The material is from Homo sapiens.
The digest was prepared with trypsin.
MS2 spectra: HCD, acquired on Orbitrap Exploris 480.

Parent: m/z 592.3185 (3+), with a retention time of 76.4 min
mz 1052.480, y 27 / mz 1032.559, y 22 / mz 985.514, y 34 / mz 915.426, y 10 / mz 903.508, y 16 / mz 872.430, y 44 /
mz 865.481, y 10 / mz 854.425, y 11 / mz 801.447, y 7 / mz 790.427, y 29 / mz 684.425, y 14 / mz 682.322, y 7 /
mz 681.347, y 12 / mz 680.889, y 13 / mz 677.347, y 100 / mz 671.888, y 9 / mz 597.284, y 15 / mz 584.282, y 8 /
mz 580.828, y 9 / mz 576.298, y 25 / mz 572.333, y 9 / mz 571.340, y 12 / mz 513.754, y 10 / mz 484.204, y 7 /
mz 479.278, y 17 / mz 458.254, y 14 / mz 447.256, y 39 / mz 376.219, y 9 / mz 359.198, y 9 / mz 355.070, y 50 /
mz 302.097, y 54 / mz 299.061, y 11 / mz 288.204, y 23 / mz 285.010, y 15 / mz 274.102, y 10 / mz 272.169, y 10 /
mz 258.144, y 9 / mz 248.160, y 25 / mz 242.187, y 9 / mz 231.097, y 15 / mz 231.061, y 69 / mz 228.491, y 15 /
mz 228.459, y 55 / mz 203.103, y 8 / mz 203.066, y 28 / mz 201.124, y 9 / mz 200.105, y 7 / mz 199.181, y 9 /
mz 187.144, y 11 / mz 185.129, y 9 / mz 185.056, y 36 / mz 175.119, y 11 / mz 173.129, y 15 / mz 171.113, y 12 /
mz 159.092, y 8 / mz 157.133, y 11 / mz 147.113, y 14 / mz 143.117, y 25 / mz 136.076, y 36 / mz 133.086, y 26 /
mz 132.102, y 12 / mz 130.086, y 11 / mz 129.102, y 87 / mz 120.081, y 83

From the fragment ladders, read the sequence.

For precursor m/z 592.3185 and charge 3+: neutral mass 1773.934 Da.

We read the y series from the C-terminus, starting from water plus a proton (19.018):
y1 147.113: +128.095 = K
y2 248.160: +101.047 = T
y3 376.219: +128.059 = Q
y4 447.256: +71.037 = A
y5 576.298: +129.042 = E
y6 677.347: +101.049 = T
y7 790.427: +113.080 = L/I
y8 903.508: +113.081 = L/I
y9 1032.559: +129.051 = E
What is left from the last y ion to MH+: 742.38 = unidentified residues

b ladder (N-terminus first), start = proton (1.007):
b2 231.061: +230.054 = a mass that would fit D + D
b3 302.097: +71.036 = A
b? 872.430: +570.333 = unidentified residues
b? 985.514: +113.084 = L/I

Joining the ladders at b 302.097 and y 1032.559: 441.29 = unidentified residues

Reading, N- to C-terminus: (230.054 Da)A(441.29 Da)ELLTEAQTK (unresolved stretches are given as masses). Each L may be isoleucine.

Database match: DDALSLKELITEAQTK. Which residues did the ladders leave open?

DD weighs 230.054, for the gap of 230.054.
LSLK weighs 441.295, for the gap of 441.29.
Peptide mass: 1773.936 Da (calculated).

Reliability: 99%
Annotation: {"129.10": "y1-H2O", "130.09": "y1-NH3", "147.11": "y1", "157.13": "internal AL-CO", "173.13": "internal LS-CO", "185.13": "internal AL", "200.11": "internal AQ", "201.12": "internal LS", "203.07": "a2", "203.10": "internal TE-CO", "231.06": "b2", "231.10": "internal TE", "242.19": "internal LK", "248.16": "y2", "258.14": "internal KE", "274.10": "a3", "302.10": "b3", "359.20": "y3-NH3", "376.22": "y3", "447.26": "y4", "484.20": "b5-H2O", "576.30": "y5", "580.83": "y10++", "597.28": "b6-H2O", "671.89": "y12-H2O++", "677.35": "y6", "680.89": "y12++", "790.43": "y7", "854.43": "b8-H2O", "872.43": "b8", "903.51": "y8", "985.51": "b9", "1032.56": "y9"}